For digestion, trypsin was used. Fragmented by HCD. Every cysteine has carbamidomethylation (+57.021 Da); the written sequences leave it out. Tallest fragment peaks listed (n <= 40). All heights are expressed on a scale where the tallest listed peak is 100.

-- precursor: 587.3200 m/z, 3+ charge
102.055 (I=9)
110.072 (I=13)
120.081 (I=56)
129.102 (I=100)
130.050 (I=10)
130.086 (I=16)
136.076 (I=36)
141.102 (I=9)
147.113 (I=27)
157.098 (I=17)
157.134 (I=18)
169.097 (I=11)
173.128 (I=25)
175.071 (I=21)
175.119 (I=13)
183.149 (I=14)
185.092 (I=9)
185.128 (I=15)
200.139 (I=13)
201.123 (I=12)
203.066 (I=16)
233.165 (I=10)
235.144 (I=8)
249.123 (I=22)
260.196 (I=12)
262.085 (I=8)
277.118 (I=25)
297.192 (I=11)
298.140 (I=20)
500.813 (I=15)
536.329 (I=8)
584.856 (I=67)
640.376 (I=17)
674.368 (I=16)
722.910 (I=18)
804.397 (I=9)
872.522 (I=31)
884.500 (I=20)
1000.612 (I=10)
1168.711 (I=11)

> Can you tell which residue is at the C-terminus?
Lysine, written K.

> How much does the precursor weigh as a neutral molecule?
It is 1758.938 Da, since (m/z − 1.00728) × 3 gives that value.

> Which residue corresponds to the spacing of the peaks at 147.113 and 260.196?
The peaks are 113.083 apart, matching leucine or isoleucine (L/I) with residue mass 113.084.

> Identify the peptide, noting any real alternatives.
DSIFEPAKGGEKLQIK (highly likely, 90%)

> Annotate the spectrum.
102.055	imm E
120.081	imm F
129.102	y1-H2O
130.086	y1-NH3
141.102	PA-CO internal
147.113	y1
169.097	PA internal
173.128	SI-CO internal
175.071	a2
200.139	AK internal
201.123	SI internal
203.066	b2
249.123	FE-CO internal
260.196	y2
277.118	FE internal
297.192	PAK internal
298.140	b3-H2O
500.813	y9++
536.329	y10++
584.856	y11++
640.376	y12-H2O++
722.910	y13++
872.522	y8
1000.612	y9
1168.711	y11

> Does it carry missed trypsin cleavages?
2 missed, following K8 and K12.

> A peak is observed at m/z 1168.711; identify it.
The peak at m/z 1168.711 comes from y11, that is, the last 11 residues (PAKGGEKLQIK), charge 1+.

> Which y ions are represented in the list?
y1, y2, y8, y9, y10, y11 and y13.